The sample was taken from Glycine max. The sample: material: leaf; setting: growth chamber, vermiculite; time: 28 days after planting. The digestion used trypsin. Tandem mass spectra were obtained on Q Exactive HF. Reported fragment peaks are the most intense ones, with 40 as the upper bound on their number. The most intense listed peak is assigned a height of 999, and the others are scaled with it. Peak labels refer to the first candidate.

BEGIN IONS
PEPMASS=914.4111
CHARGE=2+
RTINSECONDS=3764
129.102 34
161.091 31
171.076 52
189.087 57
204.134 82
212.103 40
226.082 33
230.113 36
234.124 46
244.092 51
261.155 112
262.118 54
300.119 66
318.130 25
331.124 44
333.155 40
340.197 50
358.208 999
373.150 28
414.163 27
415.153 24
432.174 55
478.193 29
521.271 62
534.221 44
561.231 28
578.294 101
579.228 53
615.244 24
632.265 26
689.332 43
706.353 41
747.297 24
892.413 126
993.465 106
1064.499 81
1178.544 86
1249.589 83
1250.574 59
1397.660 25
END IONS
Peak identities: 204.134 -> y(2) | 261.155 -> y(3) | 358.208 -> y(4) | 521.271 -> y(5) | 578.294 -> y(6) | 706.353 -> y(7) | 892.413 -> y(9) | 993.465 -> y(10) | 1064.499 -> y(11) | 1178.544 -> y(12) | 1249.589 -> y(13) | 189.087 -> b(2) | 318.130 -> b(3) | 432.174 -> b(4) | 129.102 -> y(1)-H2O | 340.197 -> y(4)-H2O | 689.332 -> y(7)-NH3 | 171.076 -> b(2)-H2O | 300.119 -> b(3)-H2O | 414.163 -> b(4)-H2O | 561.231 -> b(5)-H2O | 632.265 -> b(6)-H2O | 747.297 -> b(7)-NH3 | 161.091 -> a(2) | 212.103 -> internal PGG | 226.082 -> internal EN-H2O | 230.113 -> internal ATG | 234.124 -> internal NF-CO | 244.092 -> internal EN | 262.118 -> internal NF | 331.124 -> internal SEN | 333.155 -> internal NFA | 478.193 -> internal SENF
Rank 1: TSENFANATGEQGYPGGK (99%)
Modified residues: none
Formula: C77H114N22O30
Theoretical neutral mass: 1826.8071 Da
Mass error: +0.3 ppm
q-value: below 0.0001
Precursor neutral mass: 1826.808 Da